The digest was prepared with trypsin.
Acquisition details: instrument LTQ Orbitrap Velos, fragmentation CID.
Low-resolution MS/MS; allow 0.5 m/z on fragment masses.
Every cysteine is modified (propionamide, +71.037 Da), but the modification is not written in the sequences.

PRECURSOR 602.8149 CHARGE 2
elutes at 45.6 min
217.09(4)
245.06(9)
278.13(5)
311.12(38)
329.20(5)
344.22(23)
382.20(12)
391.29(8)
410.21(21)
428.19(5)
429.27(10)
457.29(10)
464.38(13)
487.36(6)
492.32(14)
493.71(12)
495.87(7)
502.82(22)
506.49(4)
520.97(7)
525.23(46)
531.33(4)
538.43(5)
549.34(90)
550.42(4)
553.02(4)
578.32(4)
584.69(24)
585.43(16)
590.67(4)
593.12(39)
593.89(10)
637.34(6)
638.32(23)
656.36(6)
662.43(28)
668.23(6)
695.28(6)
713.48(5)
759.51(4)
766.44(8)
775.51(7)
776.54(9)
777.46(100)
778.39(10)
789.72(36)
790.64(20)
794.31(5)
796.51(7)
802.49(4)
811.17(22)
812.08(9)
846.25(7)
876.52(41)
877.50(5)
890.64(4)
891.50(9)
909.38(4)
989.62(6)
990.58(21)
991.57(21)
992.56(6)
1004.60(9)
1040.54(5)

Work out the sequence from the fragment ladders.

The uncharged mass of the precursor at m/z 602.8149 (2+) is 1203.615 Da.

y series, reading in from the C-terminus, initial value water plus a proton (19.018):
y2 278.13: +259.11 = possibly K/Q + M (order not shown)
y3 391.29: +113.16 = L/I
y4 492.32: +101.03 = T
y5 549.34: +57.02 = G
y6 662.43: +113.09 = L/I
y7 777.46: +115.03 = D
y8 876.52: +99.06 = V
y9 1004.60: +128.08 = K/Q
Beyond the last y ion, up to the whole peptide (MH+): 200.02 = possibly A + E, or L/I + S, or T + V (order not shown)

b series from the N-terminal end, starting value H+ (1.007):
b? 329.20: +328.19 = an unresolved gap
b? 428.19: +98.99 = V
b? 656.36: +228.17 = possibly D + L/I, or E + V, or M + P, or N + N (order not shown)
b? 713.48: +57.12 = G

Partial sequence: [200.02](K/Q)VDLGTL[259.11]. L = Leu or Ile.

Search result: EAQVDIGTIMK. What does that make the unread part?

EA accounts for the 200.02 gap (calc. 200.080).
MK accounts for the 259.11 gap (calc. 259.135).
The whole peptide comes to 1203.617 Da, against 1203.615 measured.

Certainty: very high
Assigned peaks: 278.13 y2, 311.12 b3-H2O, 329.20 b3, 391.29 y3, 410.21 b4-H2O, 428.19 b4, 492.32 y4, 502.82 y9 2+, 525.23 b5-H2O, 531.33 y5-H2O, 538.43 y10 2+, 549.34 y5, 550.42 y5 13C, 638.32 b6-H2O, 656.36 b6, 662.43 y6, 695.28 b7-H2O, 713.48 b7, 759.51 y7-H2O, 777.46 y7, 778.39 y7 13C, 796.51 b8-H2O, 876.52 y8, 877.50 y8 13C, 1004.60 y9, 1040.54 b10-H2O